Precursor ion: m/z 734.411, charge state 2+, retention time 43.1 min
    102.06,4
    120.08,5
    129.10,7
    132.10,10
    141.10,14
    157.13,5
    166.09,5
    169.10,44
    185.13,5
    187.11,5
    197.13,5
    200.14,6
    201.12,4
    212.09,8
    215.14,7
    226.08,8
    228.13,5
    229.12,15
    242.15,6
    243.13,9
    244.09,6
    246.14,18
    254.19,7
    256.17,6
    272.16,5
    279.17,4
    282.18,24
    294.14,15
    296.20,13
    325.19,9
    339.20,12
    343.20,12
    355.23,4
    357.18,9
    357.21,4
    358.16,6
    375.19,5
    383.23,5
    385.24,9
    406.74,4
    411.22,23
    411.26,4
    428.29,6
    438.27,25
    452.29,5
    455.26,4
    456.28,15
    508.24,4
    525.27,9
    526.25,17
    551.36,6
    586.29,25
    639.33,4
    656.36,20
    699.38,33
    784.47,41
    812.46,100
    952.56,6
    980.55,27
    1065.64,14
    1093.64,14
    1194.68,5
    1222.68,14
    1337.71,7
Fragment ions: {"y1 +L": 132.10, "y2 +N": 246.14, "y3 +E": 375.19, "y6 +PAI": 656.36, "b5": 586.29, "b6 +L": 699.38, "b7 +I": 812.46, "b7^2": 406.74, "b8^2 +P": 455.26, "b9 +A": 980.55, "b10 +I": 1093.64, "b11 +E": 1222.68, "y2-18": 228.13, "y2-17": 229.12, "y3-18": 357.18, "y3-17": 358.16, "y6-17": 639.33, "a7": 784.47, "a9": 952.56, "a10": 1065.64, "a11": 1194.68, "int. IPA": 282.18, "int. PAIE": 411.22, "int. PAIEN": 525.27, "immonium E": 102.06}
Possible sequences:
  RTVNDLIPAIENL	0.99
Calculated mass: 1466.8093 Da
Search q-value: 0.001
Observed mass: 1466.807 Da

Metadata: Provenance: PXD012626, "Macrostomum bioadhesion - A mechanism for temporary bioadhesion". Organism of origin: Macrostomum lignano. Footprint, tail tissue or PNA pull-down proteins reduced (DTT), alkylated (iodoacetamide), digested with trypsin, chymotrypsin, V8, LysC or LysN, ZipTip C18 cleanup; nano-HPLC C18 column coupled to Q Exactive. Proteolysis was carried out with chymotrypsin. Note that the data were acquired on Q Exactive with HCD fragmentation.